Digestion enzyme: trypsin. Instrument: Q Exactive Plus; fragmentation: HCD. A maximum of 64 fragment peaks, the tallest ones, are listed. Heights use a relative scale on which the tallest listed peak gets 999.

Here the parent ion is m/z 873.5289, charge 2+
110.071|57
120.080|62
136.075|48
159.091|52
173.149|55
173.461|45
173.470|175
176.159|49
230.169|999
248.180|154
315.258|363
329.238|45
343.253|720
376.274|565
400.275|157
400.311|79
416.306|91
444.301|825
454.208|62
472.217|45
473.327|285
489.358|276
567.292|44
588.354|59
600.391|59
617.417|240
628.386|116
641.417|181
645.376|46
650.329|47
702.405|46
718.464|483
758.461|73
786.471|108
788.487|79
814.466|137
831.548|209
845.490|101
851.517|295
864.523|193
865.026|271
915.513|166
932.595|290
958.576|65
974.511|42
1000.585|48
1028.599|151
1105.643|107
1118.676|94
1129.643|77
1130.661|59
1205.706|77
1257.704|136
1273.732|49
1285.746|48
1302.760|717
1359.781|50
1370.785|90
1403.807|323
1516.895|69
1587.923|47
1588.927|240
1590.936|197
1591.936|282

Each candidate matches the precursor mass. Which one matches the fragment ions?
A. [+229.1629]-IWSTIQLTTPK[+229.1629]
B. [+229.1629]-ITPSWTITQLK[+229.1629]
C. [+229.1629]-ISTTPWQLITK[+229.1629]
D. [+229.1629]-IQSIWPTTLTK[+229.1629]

The answer is B. Matched b and y ion counts: 7 for A, 20 for B, 7 for C and 5 for D.

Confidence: very strong
What each peak is: 376.274 y(1), 489.358 y(2), 617.417 y(3), 718.464 y(4), 831.548 y(5), 932.595 y(6), 1118.676 y(7), 1205.706 y(8), 1302.760 y(9), 1403.807 y(10), 702.405 y(10)++, 343.253 b(1), 444.301 b(2), 628.386 b(4), 814.466 b(5), 915.513 b(6), 1028.599 b(7), 1129.643 b(8), 1257.704 b(9), 1370.785 b(10), 600.391 y(3)-NH3, 315.258 a(1), 416.306 a(2), 786.471 a(5), 864.523 precursor-H2O++, 472.217 int TPSW, 159.091 Imm-W, 230.169 cleaved tag, 865.026 precursor-H2O++ iso1